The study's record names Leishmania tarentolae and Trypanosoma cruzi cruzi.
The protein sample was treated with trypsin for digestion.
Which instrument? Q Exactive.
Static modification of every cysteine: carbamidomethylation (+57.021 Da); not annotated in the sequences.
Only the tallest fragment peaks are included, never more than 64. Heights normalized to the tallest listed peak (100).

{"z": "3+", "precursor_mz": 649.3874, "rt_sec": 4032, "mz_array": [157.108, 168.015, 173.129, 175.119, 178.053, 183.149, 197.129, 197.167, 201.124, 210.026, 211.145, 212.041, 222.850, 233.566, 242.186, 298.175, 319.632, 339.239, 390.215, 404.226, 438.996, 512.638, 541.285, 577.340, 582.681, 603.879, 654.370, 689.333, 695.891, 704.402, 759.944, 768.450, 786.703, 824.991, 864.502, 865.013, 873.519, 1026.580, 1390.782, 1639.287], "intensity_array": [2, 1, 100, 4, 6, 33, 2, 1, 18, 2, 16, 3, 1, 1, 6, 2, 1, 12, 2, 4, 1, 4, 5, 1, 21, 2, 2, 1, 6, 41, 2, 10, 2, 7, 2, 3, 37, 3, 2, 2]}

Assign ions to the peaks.
  157.108 y1-18
  173.129 a2
  175.119 y1
  183.149 internal PL-28
  197.129 internal VP
  201.124 b2
  211.145 internal PL
  242.186 internal LK
  298.175 b3
  339.239 internal PLK
  404.226 y4
  541.285 y5
  582.681 y15(3+)
  654.370 y6
  695.891 y12-17(2+)
  704.402 y12(2+)
  759.944 y13-17(2+)
  768.450 y13(2+)
  824.991 y14(2+)
  865.013 y15-17(2+)
  873.519 y15(2+)
  1026.580 y9
  1390.782 y12-17

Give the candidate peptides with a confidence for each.
#1 TVPLKPQRPFKLHTAGR: very high, 99%